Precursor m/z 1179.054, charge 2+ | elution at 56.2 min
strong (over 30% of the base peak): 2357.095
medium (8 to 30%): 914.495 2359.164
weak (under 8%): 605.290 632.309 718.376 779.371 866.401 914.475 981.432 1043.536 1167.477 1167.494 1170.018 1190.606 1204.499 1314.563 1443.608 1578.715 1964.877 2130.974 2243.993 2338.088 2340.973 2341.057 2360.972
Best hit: INFQEFSDGEFEPVLDESVR
ID confidence: 0.99
Molecular formula: C105H153N25O37
Monoisotopic mass: 2356.0859 Da
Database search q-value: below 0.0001
Source protein: ribose-phosphate diphosphokinase (D1631_02560, A0A3M7TBM9)
Species: Chryseobacterium nematophagum
Precursor neutral mass: 2356.093 Da
Peak annotations: 605.290 (y5), 632.309 (b5), 718.376 (y6), 779.371 (b6), 866.401 (b7), 914.495 (y8), 981.432 (b8), 1043.536 (y9), 1167.494 (b10), 1190.606 (y10), 1314.563 (b11), 1443.608 (b12), 1578.715 (y14), 1964.877 (y17-H2O), 2243.993 (y19), 2357.095 (parent)

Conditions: The sample analysed here came from Chryseobacterium nematophagum. Sample conditions: material: culture supernatant (secreted proteins); time: overnight culture; extract: TCA precipitation. For digestion, trypsin was used. Instrument for these spectra: timsTOF HT.